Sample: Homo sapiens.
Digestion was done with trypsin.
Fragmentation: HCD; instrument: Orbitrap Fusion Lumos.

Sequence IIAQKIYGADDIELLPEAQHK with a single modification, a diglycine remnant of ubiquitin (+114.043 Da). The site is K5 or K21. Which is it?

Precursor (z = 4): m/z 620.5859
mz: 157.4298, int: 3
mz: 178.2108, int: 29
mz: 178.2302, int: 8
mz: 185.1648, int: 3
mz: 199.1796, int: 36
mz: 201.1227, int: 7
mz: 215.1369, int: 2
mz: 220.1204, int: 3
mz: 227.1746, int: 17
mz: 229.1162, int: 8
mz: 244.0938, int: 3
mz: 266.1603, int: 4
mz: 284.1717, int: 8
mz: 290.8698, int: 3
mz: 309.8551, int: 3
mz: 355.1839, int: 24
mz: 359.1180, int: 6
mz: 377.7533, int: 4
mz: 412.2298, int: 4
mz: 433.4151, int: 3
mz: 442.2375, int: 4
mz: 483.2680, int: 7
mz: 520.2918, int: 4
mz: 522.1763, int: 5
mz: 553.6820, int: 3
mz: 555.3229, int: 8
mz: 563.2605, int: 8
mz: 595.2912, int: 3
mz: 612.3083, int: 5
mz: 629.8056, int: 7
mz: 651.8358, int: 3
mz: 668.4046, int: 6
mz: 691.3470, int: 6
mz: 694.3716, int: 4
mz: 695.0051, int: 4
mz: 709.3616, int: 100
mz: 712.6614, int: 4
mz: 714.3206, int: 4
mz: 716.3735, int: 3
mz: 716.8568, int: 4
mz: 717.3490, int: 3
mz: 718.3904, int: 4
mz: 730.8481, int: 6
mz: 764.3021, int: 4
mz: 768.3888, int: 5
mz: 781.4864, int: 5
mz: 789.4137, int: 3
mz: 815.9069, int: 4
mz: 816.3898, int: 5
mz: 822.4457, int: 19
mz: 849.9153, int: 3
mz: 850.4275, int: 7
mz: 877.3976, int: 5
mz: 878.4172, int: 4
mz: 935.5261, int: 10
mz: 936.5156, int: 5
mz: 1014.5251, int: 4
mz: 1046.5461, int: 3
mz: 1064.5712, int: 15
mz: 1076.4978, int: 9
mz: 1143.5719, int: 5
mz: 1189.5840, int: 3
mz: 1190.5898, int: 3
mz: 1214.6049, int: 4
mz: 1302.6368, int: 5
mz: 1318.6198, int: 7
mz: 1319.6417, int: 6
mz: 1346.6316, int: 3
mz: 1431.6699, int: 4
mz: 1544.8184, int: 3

The residue carrying it is K5: IIAQK(gg)IYGADDIELLPEAQHK. Supporting ion data: y6^2+ at 355.1839, y6 at 709.3616 and y7 at 822.4457. Fit: K5, not K21.

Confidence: very high, 99%
Labelled peaks: 284.1717 [y2]; 412.2298 [y3]; 483.2680 [y4]; 612.3083 [y5]; 709.3616 [y6]; 355.1839 [y6^2+]; 822.4457 [y7]; 935.5261 [y8]; 1064.5712 [y9]; 768.3888 [y14^2+]; 849.9153 [y15^2+]; 789.4137 [y20^3+]; 227.1746 [b2]; 668.4046 [b5]; 781.4864 [b6]; 651.8358 [b11^2+]; 266.1603 [y2-18]; 691.3470 [y6-18]; 199.1796 [a2]; 201.1227 [internal DI-28]; 229.1162 [internal DI]; 244.0938 [internal GAD]; 359.1180 [internal GADD]; 442.2375 [internal AQK(gg)]; 555.3229 [internal IAQK(gg)]